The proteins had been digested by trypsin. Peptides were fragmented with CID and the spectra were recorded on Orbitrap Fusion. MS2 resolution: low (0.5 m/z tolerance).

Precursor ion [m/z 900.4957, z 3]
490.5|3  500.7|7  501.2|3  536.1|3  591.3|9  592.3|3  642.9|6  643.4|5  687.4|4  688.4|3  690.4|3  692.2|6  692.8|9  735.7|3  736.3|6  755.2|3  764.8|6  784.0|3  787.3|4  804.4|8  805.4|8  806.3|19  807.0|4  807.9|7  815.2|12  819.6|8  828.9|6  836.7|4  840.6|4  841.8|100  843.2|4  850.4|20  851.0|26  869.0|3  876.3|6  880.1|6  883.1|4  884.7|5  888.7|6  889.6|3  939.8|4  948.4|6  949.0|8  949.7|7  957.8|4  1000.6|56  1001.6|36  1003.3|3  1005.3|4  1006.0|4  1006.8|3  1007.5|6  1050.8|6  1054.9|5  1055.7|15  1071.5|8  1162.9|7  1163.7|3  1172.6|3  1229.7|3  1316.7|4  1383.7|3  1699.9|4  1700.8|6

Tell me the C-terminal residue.
K (lysine).

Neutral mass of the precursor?
Subtract 1.00728 from the m/z and multiply the result by 3: 2698.465 Da.

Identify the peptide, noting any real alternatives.
  (tmt)-HIIQGPMYDVSGTAPVNVTNK(tmt) (99%)

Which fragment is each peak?
841.8 (b14-18^2 or b14-17^2), 1000.6 (y7), 1001.6 (y7 M+1), 850.4 (b14^2), 806.3 (b13-18^2 or b13-17^2), 815.2 (b13^2), 591.3 (y3), 692.8 (b10^2), 804.4 (y5), 1071.5 (y8), 642.9 (b9^2), 1316.7 (y11), 1699.9 (b14), 690.4 (y4), 1229.7 (y10), 490.5 (y2), 1172.6 (y9), 592.3 (y3 M+1), 1383.7 (b10)

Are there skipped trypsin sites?
No.

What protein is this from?
Thiol:disulfide interchange protein DsbC (dsbC, P0AEG7), residues 65 to 85.

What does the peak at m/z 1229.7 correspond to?
The ion observed at m/z 1229.7 is y10. It represents the last 10 residues (GTAPVNVTNK), charge 1+.

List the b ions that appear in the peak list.
b9, b10, b13 and b14.